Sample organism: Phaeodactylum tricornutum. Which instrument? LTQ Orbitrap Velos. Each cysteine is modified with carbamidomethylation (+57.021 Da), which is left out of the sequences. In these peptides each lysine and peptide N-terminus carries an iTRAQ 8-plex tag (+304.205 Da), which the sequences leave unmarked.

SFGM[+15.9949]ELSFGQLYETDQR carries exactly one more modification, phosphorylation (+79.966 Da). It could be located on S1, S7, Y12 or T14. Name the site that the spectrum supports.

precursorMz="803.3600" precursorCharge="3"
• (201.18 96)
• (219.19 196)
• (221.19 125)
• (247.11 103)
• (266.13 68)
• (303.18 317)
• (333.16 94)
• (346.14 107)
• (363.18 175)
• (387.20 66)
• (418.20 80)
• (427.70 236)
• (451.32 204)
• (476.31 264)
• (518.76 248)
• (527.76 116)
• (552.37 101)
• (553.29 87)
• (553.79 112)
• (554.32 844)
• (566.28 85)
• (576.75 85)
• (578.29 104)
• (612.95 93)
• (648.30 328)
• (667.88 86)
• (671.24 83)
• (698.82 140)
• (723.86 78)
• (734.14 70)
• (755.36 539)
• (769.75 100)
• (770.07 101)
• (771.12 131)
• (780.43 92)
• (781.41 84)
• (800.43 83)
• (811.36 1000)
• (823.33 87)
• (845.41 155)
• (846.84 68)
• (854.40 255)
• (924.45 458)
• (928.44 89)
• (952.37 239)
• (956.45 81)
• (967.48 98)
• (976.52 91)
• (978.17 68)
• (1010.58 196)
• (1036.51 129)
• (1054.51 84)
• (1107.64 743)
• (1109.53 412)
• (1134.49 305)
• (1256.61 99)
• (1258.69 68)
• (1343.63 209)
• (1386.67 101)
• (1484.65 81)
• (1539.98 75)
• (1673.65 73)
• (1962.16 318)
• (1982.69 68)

Result: site S1, S[+79.9663]FGM[+15.9949]ELSFGQLYETDQR. The site that agrees with b4 at 823.33, b5 at 952.37 and y11 at 1343.63 is S1 and not S7. Take y6 at 811.36, y7 at 924.45 and y9 at 1109.53: this evidence fits S1 and not Y12. Evidence: y6 at 811.36, y7 at 924.45 and y9 at 1109.53. Fits S1. Does not fit T14.

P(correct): 99%
Annotated peaks: 303.18 y2 | 333.16 FGQ internal | 418.20 y3 | 648.30 y5 | 811.36 y6 | 823.33 b4 | 854.40 b5-H3PO4 | 924.45 y7 | 952.37 b5 | 967.48 b6-H3PO4 | 1054.51 b7-H3PO4 | 1109.53 y9 | 1134.49 b7-H2O | 1256.61 y10 | 1343.63 y11 | 1386.67 b10-H3PO4 | 1484.65 b10